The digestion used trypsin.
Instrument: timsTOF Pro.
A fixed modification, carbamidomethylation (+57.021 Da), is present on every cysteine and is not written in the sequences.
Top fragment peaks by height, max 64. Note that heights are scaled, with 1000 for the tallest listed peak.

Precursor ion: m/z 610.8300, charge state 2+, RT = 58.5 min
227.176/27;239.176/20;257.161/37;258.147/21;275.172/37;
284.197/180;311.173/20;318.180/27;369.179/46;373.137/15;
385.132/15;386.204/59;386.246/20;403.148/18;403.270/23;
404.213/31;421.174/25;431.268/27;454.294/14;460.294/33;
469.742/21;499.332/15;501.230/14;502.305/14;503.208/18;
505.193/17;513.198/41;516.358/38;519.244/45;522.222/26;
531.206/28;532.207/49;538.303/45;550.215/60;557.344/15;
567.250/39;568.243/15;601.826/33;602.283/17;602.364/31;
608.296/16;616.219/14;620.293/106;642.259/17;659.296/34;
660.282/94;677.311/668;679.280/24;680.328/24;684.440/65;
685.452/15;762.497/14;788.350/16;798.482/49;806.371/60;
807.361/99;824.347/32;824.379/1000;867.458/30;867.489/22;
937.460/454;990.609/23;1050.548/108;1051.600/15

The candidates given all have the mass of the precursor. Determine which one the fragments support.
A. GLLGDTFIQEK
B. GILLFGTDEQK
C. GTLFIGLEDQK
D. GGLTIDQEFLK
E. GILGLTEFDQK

Result: B, GILLFGTDEQK. How many b and y ions does each candidate match? 4 for A, 9 for B, 2 for C, 0 for D and 5 for E.

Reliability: 99%
Peak assignments: y2 = 275.172 | y3 = 404.213 | y4 = 519.244 | y5 = 620.293 | y6 = 677.311 | y7 = 824.379 | y8 = 937.460 | y9 = 1050.548 | b3 = 284.197 | y2-H2O = 257.161 | y2-NH3 = 258.147 | y3-H2O = 386.204 | y4-H2O = 501.230 | y5-H2O = 602.283 | y6-H2O = 659.296 | y6-NH3 = 660.282 | y7-H2O = 806.371 | y7-NH3 = 807.361 | p-H2O++ = 601.826 | int IL = 227.176 | int LFG = 318.180 | int DEQ = 373.137 | int GTDE = 403.148 | int FGTD = 421.174 | int LLFG = 431.268